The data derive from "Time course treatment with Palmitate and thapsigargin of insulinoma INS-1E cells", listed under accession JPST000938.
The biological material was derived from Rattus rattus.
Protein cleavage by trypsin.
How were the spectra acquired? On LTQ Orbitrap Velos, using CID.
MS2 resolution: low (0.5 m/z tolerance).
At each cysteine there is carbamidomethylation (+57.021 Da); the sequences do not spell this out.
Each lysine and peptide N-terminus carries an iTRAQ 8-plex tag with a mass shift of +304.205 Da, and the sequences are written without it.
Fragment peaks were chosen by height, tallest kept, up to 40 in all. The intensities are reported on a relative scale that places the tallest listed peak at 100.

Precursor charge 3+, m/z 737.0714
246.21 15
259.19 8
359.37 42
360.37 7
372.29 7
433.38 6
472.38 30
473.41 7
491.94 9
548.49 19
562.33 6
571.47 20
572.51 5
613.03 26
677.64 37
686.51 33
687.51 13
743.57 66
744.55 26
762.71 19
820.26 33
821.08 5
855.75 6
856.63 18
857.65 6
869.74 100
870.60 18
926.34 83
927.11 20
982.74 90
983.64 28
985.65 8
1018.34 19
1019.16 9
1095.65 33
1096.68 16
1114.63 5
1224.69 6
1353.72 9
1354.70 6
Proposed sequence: QESGYLIEEIGDVLLAR
Confidence: confident
Mods: only the fixed ones
Elemental formula: C91[13C]7H161N24[15N]O32
Calculated mass: 2208.1945 Da
Share of listed intensity explained: 90%
Stretches of unproven order: S3-L6
Assignments:
b13++	869.74
b15++	982.74
b14++	926.34
y7	743.57
y3	359.37
b9++	677.64
b12++	820.26
b7	1095.65
y6	686.51
y4	472.38
y7 isotope	744.55
b8++	613.03
y5	571.47
b16++	1018.34
b7++	548.49
b11++	762.71
y8	856.63
b7 isotope	1096.68
y2	246.21
y6 isotope	687.51
b6++	491.94
b9	1353.72
y9	985.65
y4 isotope	473.41
y3 isotope	360.37
y7++	372.29
y8 isotope	857.65
b1	433.38
b2	562.33
b8	1224.69
b9 isotope	1354.70
y10	1114.63
y5 isotope	572.51